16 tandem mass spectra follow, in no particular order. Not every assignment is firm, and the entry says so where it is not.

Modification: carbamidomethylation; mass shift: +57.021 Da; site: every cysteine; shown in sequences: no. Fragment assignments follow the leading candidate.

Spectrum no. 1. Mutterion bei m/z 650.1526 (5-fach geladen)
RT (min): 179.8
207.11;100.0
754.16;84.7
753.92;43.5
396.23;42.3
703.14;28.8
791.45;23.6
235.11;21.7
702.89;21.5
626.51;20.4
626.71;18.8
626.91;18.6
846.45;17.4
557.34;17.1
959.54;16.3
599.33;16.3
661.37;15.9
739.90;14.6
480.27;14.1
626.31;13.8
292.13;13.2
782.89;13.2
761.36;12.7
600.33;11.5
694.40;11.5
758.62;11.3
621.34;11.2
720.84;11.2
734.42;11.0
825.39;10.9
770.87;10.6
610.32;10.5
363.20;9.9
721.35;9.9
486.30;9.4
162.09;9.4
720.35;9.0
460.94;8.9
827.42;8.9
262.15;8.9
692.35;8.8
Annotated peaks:
486.30: y4
557.34: y5 +A
694.40: y6 +H
791.45: y7 +P
396.23: y7++
959.54: y9 +PA
480.27: y9++
661.37: y13++
235.11: b2 +SF
292.13: b3 +G
207.11: a2
363.20: internal-PPPA
Top candidate: SFGFGGSNVHIILRPNTQPPPAPAPHATLPR
Chance of being right: 0.90
PTMs: none; Chemical formula: C148H228N44O39; Monoisotopic mass: 3245.7210 Da; Taxon: Homo sapiens

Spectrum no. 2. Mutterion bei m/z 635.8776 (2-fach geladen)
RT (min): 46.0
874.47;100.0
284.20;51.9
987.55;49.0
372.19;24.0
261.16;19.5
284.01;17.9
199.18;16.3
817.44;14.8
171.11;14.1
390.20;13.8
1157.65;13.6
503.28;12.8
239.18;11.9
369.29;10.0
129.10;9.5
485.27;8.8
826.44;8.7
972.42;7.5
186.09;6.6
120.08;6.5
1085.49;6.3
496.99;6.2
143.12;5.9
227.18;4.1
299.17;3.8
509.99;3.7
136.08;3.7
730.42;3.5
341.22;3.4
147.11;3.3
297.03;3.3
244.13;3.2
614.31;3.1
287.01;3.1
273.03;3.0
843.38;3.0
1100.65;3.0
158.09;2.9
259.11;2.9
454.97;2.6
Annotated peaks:
147.11: y1 +K
261.16: y2 +N
390.20: y3 +E
503.28: y4 +I
817.44: y7 +SNL
874.47: y8 +G
987.55: y9 +I
1100.65: y10 +I
1157.65: y11 +G
171.11: b2 +LG
284.20: b3 +I
129.10: y1-H2O
244.13: y2-NH3
372.19: y3-H2O
485.27: y4-H2O
143.12: a2
199.18: internal-II-CO
227.18: internal-II
259.11: internal-GSN
341.22: internal-NLI
Top candidate: LGIIGSNLIENK
Chance of being right: 0.99
PTMs: none; Chemical formula: C56H99N15O18; Monoisotopic mass: 1269.7293 Da; Taxon: Homo sapiens

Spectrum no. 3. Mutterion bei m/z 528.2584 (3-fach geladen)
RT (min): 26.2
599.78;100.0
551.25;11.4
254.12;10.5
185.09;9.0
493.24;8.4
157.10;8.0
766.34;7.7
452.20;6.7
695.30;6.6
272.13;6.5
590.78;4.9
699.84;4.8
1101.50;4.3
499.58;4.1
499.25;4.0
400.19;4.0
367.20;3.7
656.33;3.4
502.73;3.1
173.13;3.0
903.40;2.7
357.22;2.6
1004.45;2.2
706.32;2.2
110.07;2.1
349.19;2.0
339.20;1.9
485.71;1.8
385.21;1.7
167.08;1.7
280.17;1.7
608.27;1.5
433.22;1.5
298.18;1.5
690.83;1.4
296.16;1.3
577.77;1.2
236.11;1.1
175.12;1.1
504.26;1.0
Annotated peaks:
175.12: y1 +R
349.19: y3 +SS
493.24: y5 +SG
608.27: y6 +D
695.30: y7 +S
766.34: y8 +A
903.40: y9 +H
452.20: y9++
1004.45: y10 +T
502.73: y10++
1101.50: y11 +P
551.25: y11++
599.78: y12++ +P
656.33: y13++ +L
699.84: y14++ +S
499.25: y15+++ +P
185.09: b2 +SP
272.13: b3 +S
385.21: b4 +L
590.78: y12-H2O++
690.83: y14-H2O++
167.08: b2-H2O
254.12: b3-H2O
367.20: b4-H2O
157.10: a2
357.22: a4
280.17: internal-PSL-H2O
296.16: internal-PPT
298.18: internal-PSL
433.22: internal-PPTH
504.26: internal-PPTHA
110.07: H immonium
499.58: y15+++ 13C
Top candidate: SPSLPPTHASDSGSSR
Chance of being right: 0.99
PTMs: none; Chemical formula: C64H103N21O26; Monoisotopic mass: 1581.7383 Da; Taxon: Homo sapiens

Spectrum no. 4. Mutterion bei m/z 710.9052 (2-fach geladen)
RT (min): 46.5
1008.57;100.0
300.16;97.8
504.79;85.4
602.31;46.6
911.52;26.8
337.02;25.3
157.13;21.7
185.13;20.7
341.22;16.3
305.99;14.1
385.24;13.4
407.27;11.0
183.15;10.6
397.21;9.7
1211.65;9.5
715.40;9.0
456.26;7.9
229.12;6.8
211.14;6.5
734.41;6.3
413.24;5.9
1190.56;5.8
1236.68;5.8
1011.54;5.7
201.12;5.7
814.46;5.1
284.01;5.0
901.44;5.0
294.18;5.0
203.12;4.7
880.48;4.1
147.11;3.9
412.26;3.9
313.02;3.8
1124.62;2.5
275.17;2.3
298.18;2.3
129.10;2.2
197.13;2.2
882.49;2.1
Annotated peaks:
147.11: y1 +K
275.17: y2 +Q
602.31: y5 +PTE
715.40: y6 +I
814.46: y7 +V
911.52: y8 +P
456.26: y8++
1008.57: y9 +P
504.79: y9++
1236.68: y11 +DL
185.13: b2 +AI
300.16: b3 +D
413.24: b4 +L
129.10: y1-H2O
157.13: a2
385.24: a4
183.15: internal-LP-CO
197.13: internal-PV
201.12: internal-ID-CO
211.14: internal-LP
229.12: internal-ID
294.18: internal-PPV
407.27: internal-LPPV
Top candidate: AIDLPPVIPTEQK
Chance of being right: 0.99
PTMs: none; Chemical formula: C65H109N15O20; Monoisotopic mass: 1419.7973 Da; Taxon: Homo sapiens

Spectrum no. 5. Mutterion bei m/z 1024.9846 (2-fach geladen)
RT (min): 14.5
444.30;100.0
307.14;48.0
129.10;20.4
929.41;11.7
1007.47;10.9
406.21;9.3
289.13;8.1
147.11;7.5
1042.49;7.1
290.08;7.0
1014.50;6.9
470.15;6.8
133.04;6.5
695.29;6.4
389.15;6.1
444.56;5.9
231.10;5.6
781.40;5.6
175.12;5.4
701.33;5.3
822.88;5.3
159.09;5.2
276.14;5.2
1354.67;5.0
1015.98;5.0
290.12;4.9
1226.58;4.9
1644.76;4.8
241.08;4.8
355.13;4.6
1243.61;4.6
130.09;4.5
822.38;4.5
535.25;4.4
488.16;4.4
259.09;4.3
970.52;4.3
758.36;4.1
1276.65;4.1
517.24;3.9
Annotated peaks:
147.11: y1 +K
307.14: y2 +C
406.21: y3 +V
535.25: y4 +E
695.29: y5 +C
1007.47: y8 +PSK
1276.65: y10 +RL
781.40: y12++ +WV
259.09: b2 +EE
488.16: b4 +ND
929.41: b7 +WVR
1042.49: b8 +L
1226.58: b10 +PS
1354.67: b11 +K
822.38: b13++ +CE
129.10: y1-H2O
130.09: y1-NH3
289.13: y2-H2O
290.12: y2-NH3
517.24: y4-H2O
241.08: b2-H2O
355.13: b3-H2O
470.15: b4-H2O
231.10: a2
1014.50: a8
1015.98: precursor-H2O++
290.08: internal-CE
389.15: internal-CEV
701.33: internal-PSKCEV
133.04: C(cam) immonium
159.09: W immonium
822.88: b13++ 13C
Top candidate: EENDWVRLPSKCEVCK
Chance of being right: 0.99
PTMs: only the fixed ones; Chemical formula: C86H137N25O29S2; Monoisotopic mass: 2047.9455 Da; Taxon: Homo sapiens

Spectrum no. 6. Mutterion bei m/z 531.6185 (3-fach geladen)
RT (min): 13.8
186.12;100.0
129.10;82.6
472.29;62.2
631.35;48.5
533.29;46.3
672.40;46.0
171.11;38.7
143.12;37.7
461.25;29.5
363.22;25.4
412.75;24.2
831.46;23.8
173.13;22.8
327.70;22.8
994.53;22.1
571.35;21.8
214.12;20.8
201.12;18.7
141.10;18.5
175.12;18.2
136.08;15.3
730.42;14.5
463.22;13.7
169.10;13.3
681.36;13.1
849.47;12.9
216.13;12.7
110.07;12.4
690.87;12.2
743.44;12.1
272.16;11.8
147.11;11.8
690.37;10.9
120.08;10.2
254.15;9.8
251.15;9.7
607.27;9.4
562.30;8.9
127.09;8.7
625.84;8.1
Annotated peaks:
175.12: y1 +R
461.25: y4 +GQT
631.35: y6 +GL
730.42: y7 +V
831.46: y8 +T
994.53: y9 +Y
625.84: y12++ +AGK
690.37: y13++ +E
214.12: b2 +NV
681.36: y13-H2O++
186.12: a2
136.08: Y immonium
690.87: y13++ 13C
Top candidate: NVEAGKYTVGLGQTR
Chance of being right: 0.99
PTMs: none; Chemical formula: C68H113N21O23; Monoisotopic mass: 1591.8318 Da; Taxon: Homo sapiens

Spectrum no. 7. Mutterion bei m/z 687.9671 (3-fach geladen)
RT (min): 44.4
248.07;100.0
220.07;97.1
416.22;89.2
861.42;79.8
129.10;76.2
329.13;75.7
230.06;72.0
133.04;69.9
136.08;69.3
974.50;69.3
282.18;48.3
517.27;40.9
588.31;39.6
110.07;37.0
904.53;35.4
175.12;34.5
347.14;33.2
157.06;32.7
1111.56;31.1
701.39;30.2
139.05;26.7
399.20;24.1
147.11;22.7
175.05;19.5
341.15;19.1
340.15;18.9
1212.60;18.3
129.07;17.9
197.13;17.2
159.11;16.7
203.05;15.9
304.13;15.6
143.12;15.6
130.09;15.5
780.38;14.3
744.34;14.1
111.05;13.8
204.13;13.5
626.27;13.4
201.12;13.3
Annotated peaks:
175.12: y1 +R
416.22: y4 +PGS
517.27: y5 +T
588.31: y6 +A
701.39: y7 +L
861.42: y8 +C
974.50: y9 +L
1111.56: y10 +H
1212.60: y11 +T
248.07: b2 +CS
347.14: b3 +V
399.20: y4-NH3
230.06: b2-H2O
329.13: b3-H2O
133.04: a1
220.07: a2
110.07: H immonium
Top candidate: CSVNN(deam)GGCTHLCLATPGSR
Chance of being right: 0.85
Other candidates: CSVN(deam)NGGCTHLCLATPGSR 0.10
Too few site-determining ions to place the modification firmly.
PTMs: deamidation on N5; Chemical formula: C80H132N28O30S3; Monoisotopic mass: 2060.8826 Da; Taxon: Homo sapiens

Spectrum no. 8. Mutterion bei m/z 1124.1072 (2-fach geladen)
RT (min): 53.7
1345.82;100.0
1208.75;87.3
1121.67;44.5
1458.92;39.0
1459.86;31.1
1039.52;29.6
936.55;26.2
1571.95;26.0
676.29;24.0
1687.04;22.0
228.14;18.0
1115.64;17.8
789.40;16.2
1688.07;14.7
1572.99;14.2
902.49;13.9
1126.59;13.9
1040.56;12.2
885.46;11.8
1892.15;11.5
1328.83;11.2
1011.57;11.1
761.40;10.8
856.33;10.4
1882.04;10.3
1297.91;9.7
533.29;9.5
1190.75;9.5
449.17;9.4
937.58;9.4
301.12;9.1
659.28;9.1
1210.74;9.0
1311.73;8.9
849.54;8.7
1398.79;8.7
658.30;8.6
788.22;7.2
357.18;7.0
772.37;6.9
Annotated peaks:
936.55: y8
1121.67: y10 +GK
1571.95: y14
228.14: b2 +IN
357.18: b3 +E
676.29: b6 +GFD
1039.52: b9 +LLH
659.28: b6-NH3
301.12: internal-NEG
449.17: internal-EGFD
Top candidate: INEGFDLLHSGKSIRTVLTF
Chance of being right: 0.90
PTMs: none; Chemical formula: C102H163N27O30; Monoisotopic mass: 2246.2059 Da; Taxon: Homo sapiens

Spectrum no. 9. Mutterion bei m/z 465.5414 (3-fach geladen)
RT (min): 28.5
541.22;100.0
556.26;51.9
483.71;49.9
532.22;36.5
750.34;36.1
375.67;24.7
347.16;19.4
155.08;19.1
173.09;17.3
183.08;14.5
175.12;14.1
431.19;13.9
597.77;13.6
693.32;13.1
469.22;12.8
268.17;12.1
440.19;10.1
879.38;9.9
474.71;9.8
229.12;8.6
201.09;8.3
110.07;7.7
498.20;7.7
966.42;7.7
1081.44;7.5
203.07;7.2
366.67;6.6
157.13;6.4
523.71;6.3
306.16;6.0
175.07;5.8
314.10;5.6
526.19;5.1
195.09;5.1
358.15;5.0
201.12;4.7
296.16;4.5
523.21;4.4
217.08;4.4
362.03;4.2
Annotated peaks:
175.12: y1 +R
306.16: y2 +M
469.22: y3 +Y
556.26: y4 +S
693.32: y5 +H
347.16: y5++
750.34: y6 +G
375.67: y6++
879.38: y7 +E
440.19: y7++
966.42: y8 +S
483.71: y8++
1081.44: y9 +D
541.22: y9++
597.77: y10++ +I
201.09: b2 +EA
366.67: y6-H2O++
431.19: y7-H2O++
474.71: y8-H2O++
532.22: y9-H2O++
183.08: b2-H2O
296.16: b3-H2O
173.09: a2
175.07: internal-DS-CO
195.09: internal-GH
201.12: internal-ID-CO
203.07: internal-DS
217.08: internal-SE
229.12: internal-ID
110.07: H immonium
Top candidate: EAIDSEGHSYMR
Chance of being right: 0.99
PTMs: none; Chemical formula: C57H87N17O22S; Monoisotopic mass: 1393.5932 Da; Taxon: Homo sapiens

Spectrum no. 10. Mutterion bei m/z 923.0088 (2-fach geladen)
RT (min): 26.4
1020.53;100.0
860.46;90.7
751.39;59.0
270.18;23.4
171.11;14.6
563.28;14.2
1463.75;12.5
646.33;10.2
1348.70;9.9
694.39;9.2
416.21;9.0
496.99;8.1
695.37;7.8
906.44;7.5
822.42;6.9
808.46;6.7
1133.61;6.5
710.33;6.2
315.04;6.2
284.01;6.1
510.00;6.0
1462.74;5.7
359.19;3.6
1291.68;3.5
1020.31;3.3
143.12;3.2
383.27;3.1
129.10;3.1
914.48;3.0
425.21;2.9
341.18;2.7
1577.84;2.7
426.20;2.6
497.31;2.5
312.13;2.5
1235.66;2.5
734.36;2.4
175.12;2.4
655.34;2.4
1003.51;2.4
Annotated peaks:
175.12: y1 +R
751.39: y7
822.42: y8 +A
1020.53: y10 +PT
1133.61: y11 +I
1291.68: y13 +GT
1348.70: y14 +G
1462.74: y15 +N
171.11: b2 +AV
270.18: b3 +V
383.27: b4 +L
497.31: b5 +N
734.36: y7-NH3
906.44: y9-NH3
1003.51: y10-NH3
694.39: b8-H2O
695.37: b8-NH3
808.46: b9-NH3
143.12: a2
Top candidate: AVVLNGGTIPTAPPSHTGR
Chance of being right: 0.99
PTMs: none; Chemical formula: C80H133N25O25; Monoisotopic mass: 1843.9904 Da; Taxon: Homo sapiens

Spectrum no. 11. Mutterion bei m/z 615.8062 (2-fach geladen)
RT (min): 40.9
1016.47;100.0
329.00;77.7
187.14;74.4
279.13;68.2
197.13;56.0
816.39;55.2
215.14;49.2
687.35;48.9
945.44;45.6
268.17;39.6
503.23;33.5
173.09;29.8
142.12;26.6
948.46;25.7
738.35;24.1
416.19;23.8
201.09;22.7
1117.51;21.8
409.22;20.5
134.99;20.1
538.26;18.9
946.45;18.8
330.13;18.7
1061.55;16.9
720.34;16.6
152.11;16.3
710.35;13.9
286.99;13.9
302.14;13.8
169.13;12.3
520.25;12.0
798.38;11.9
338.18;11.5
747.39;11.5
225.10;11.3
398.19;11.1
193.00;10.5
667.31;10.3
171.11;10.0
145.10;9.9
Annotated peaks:
279.13: y2 +PY
416.19: y3 +H
503.23: y4 +S
687.35: y6 +AL
816.39: y7 +E
945.44: y8 +E
1016.47: y9 +A
1117.51: y10 +T
215.14: b2 +LT
398.19: y3-H2O
798.38: y7-H2O
197.13: b2-H2O
268.17: b3-H2O
187.14: a2
145.10: internal-TA-CO
173.09: internal-TA
201.09: internal-AE
225.10: internal-SH
302.14: internal-TAE
330.13: internal-AEE
338.18: internal-LSH
409.22: internal-ALSH
Top candidate: LTAEEALSHPY
Chance of being right: 0.99
PTMs: none; Chemical formula: C55H83N13O19; Monoisotopic mass: 1229.5928 Da; Taxon: Homo sapiens

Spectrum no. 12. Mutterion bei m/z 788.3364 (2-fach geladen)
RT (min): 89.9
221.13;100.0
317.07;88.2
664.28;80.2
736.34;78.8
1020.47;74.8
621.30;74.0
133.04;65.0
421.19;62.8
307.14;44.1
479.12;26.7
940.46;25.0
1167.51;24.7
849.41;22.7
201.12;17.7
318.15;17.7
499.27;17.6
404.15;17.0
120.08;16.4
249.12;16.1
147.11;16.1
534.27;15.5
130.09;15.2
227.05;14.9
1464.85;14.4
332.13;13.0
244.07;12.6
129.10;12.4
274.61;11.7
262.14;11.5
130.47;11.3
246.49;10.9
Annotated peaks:
147.11: y1 +K
307.14: y2 +C
421.19: y3 +N
534.27: y4 +I
621.30: y5 +S
736.34: y6 +D
849.41: y7 +I
1020.47: y9 +GN
1167.51: y10 +M(ox)
664.28: y11++ +C
249.12: b2 +TF
129.10: y1-H2O
130.09: y1-NH3
404.15: y3-NH3
221.13: a2
201.12: internal-SI
120.08: F immonium
133.04: C(cam) immonium
Top candidate: TFCM(ox)GNIDSINCK
Chance of being right: 0.99
PTMs: oxidation on M4; Chemical formula: C63H102N18O23S3; Monoisotopic mass: 1574.6527 Da; Taxon: Homo sapiens

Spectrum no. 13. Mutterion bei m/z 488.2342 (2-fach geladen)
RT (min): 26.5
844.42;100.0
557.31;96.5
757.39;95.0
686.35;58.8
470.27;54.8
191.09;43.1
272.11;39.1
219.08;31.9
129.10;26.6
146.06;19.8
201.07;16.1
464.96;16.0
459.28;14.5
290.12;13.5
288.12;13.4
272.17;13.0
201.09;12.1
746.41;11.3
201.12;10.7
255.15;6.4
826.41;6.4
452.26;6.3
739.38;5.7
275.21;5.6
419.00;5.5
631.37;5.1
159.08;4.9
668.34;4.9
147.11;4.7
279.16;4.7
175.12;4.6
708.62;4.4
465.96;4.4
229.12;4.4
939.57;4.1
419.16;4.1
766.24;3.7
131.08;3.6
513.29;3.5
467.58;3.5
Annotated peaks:
175.12: y1 +R
272.17: y2 +P
470.27: y4 +PT
557.31: y5 +S
279.16: y5++
686.35: y6 +E
757.39: y7 +A
844.42: y8 +S
219.08: b2 +MS
290.12: b3 +A
419.16: b4 +E
255.15: y2-NH3
452.26: y4-H2O
668.34: y6-H2O
739.38: y7-H2O
826.41: y8-H2O
201.07: b2-H2O
272.11: b3-H2O
191.09: a2
131.08: internal-SA-CO
159.08: internal-SA
201.09: internal-AE
288.12: internal-SAE
Top candidate: MSAESPTPR
Chance of being right: 0.99
PTMs: none; Chemical formula: C39H66N12O15S; Monoisotopic mass: 974.4491 Da; Taxon: Homo sapiens

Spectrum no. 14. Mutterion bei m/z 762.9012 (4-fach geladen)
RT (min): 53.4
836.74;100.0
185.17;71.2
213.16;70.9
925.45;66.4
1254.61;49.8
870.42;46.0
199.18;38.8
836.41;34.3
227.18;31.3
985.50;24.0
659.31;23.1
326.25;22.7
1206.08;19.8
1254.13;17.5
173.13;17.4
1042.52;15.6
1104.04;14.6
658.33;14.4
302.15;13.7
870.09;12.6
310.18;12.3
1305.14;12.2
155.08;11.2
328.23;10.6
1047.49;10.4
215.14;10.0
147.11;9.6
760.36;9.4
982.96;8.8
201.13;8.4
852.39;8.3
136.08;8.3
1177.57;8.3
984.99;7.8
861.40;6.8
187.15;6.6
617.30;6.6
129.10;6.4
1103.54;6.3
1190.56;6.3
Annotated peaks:
213.16: b2 +VL
326.25: b3 +L
1104.04: b18++
185.17: a2
302.15: internal-PGF
136.08: Y immonium
Top candidate: VLLITPGFLQDPWCKYQM(ox)LQALTEAP
Chance of being right: 0.60

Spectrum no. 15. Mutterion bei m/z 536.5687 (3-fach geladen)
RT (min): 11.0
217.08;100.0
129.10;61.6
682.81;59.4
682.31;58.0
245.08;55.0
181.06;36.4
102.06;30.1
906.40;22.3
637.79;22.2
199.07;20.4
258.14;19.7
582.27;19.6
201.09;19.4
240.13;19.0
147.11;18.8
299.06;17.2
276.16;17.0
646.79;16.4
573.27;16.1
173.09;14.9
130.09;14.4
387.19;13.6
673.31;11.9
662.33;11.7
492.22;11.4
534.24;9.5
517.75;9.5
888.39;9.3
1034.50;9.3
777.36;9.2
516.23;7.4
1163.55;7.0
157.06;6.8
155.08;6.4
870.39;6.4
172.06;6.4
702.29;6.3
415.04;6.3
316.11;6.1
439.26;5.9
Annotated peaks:
147.11: y1 +K
276.16: y2 +E
534.24: y4 +EE
662.33: y5 +K
777.36: y6 +D
906.40: y7 +E
1034.50: y8 +K
517.75: y8++
1163.55: y9 +E
582.27: y9++
646.79: y10++ +E
682.31: y11++ +A
245.08: b2 +DE
316.11: b3 +A
702.29: b6 +EEK
129.10: y1-H2O
130.09: y1-NH3
258.14: y2-H2O
387.19: y3-H2O
516.23: y4-H2O
888.39: y7-H2O
573.27: y9-H2O++
637.79: y10-H2O++
673.31: y11-H2O++
217.08: a2
173.09: internal-EA-CO
201.09: internal-EA
102.06: E immonium
682.81: y11++ 13C
Top candidate: DEAEEKEDKEEEK
Chance of being right: 0.99
PTMs: none; Chemical formula: C64H102N16O32; Monoisotopic mass: 1606.6846 Da; Taxon: Homo sapiens

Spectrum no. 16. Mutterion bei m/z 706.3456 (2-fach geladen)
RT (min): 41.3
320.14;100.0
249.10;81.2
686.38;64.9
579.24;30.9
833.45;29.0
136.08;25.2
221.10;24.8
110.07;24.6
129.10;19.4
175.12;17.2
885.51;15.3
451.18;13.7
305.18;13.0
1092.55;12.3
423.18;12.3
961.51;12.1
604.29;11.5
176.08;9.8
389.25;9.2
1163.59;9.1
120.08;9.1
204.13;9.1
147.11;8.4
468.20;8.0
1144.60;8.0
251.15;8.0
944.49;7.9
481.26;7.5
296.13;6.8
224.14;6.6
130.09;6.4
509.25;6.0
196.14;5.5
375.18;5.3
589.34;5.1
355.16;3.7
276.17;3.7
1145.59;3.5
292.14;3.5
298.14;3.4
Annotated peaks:
175.12: y1 +R
276.17: y2 +T
389.25: y3 +L
589.34: y5 +AE
686.38: y6 +P
833.45: y7 +F
961.51: y8 +Q
481.26: y8++
1092.55: y9 +M
1163.59: y10 +A
249.10: b2 +(pyro)-QH
320.14: b3 +A
451.18: b4 +M
579.24: b5 +Q
944.49: y8-NH3
1145.59: y10-H2O
221.10: a2
292.14: a3
423.18: a4
298.14: internal-PAE
468.20: internal-HAMQ
110.07: H immonium
120.08: F immonium
Top candidate: (pyro)-QHAMQFPAELTR
Chance of being right: 0.99
PTMs: cyclisation to pyroglutamate on the N-terminus; Chemical formula: C62H94N18O18S; Monoisotopic mass: 1410.6714 Da; Taxon: Homo sapiens

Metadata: Organism of origin: Homo sapiens. Fragment ions were generated by HCD.